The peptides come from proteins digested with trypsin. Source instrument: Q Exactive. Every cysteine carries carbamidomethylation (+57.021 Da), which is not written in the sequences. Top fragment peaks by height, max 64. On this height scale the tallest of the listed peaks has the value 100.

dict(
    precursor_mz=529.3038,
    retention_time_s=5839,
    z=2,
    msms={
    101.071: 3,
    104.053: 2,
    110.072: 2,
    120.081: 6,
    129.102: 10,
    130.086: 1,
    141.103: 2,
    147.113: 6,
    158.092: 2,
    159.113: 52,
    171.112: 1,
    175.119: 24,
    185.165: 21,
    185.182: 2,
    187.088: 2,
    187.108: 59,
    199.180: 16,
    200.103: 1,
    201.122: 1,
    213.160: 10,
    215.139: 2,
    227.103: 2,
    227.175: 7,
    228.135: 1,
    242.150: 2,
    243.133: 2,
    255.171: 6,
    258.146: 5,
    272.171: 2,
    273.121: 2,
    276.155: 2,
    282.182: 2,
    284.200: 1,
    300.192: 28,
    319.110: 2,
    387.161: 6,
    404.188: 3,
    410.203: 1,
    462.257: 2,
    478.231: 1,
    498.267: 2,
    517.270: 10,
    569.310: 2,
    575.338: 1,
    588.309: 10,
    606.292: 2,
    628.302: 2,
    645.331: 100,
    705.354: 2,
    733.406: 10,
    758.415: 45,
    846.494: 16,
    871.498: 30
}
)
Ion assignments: 175.119 y1 +R, 404.188 y3 +ND, 517.270 y4 +L, 588.309 y5 +A, 645.331 y6 +G, 758.415 y7 +L, 871.498 y8 +L, 187.108 b2 +SV, 300.192 b3 +L, 158.092 y1-NH3, 273.121 y2-NH3, 387.161 y3-NH3, 628.302 y6-NH3, 282.182 b3-H2O, 159.113 a2, 171.112 internal LG, 185.165 internal VL-CO, 199.180 internal LL-CO, 213.160 internal VL, 227.175 internal LL, 228.135 internal LN, 242.150 internal LGA
Candidate: SVLLGALNDR (very high)
PTMs: none; Mass error: +0.3 ppm; Explained intensity: 81%; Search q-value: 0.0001; Order not fixed by the main ion series: S1-V2, N8-D9